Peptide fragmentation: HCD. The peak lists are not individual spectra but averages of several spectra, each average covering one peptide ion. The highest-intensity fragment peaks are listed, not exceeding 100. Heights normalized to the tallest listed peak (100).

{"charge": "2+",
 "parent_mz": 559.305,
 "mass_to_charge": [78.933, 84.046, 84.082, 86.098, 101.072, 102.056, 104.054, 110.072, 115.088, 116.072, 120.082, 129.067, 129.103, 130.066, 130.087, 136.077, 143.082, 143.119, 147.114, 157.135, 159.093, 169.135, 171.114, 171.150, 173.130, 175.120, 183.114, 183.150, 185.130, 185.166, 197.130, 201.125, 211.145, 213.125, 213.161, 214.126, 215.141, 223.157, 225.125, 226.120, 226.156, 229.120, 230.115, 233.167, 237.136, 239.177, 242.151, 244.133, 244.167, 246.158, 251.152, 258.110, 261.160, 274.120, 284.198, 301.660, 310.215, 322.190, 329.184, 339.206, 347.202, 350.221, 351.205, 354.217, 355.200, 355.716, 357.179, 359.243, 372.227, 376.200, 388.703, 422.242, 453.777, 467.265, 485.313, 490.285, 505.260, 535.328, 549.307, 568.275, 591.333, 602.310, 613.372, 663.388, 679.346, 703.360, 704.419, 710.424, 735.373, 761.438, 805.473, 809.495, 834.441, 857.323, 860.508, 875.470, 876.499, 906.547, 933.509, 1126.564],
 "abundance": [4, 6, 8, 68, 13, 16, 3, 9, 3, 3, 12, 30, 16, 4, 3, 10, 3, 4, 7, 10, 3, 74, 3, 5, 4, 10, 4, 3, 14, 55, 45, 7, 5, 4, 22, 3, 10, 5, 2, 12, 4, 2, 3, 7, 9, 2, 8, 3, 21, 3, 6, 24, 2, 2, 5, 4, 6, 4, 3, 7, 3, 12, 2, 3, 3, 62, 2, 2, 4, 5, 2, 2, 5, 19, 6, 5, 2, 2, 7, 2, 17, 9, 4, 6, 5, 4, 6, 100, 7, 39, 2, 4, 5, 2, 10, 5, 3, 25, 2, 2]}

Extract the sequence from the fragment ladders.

The neutral mass is 1116.595 Da for the 2+ precursor at m/z 559.305.

Stepping through the y ions from the C-terminus, beginning from water plus a proton (19.018):
y1 175.120: +156.102 = R
y2 246.158: +71.038 = A
y3 359.243: +113.085 = L/I
y4 490.285: +131.042 = M
y5 591.333: +101.048 = T
y6 704.419: +113.086 = L/I
y7 761.438: +57.019 = G
y8 860.508: +99.070 = V
Taking the last y ion from MH+ leaves 257.09 = a gap (could be E + Q, in either order)

b series from the N-terminal end, starting value H+ (1.007):
b ion 129.067: +128.060 = a gap (could be Q, or A + G, in either order)
b ion 258.110: +129.043 = E
b ion 357.179: +99.069 = V

These steps get as far as (128.060 Da)EVGLTMLAR, leaving the gaps open. Any L could be I.

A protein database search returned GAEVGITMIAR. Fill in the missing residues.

GA accounts for the 128.060 gap (calc. 128.059).
Peptide mass: 1116.596 Da (calculated).

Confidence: confident, 99%
Assignments:
immonium L/I	86.098
y7+	761.438
b2+	129.067
b3+	258.110
y5+	591.333
immonium E	102.056
a2+	101.072
y8+	860.508
y1+	175.120
immonium E-H2O	84.046
y6+	704.419
y4+	490.285
y2+	246.158
a4+	329.184
immonium M	104.054
a3+	230.115
y3+	359.243
b4+	357.179
y8-NH3++	422.242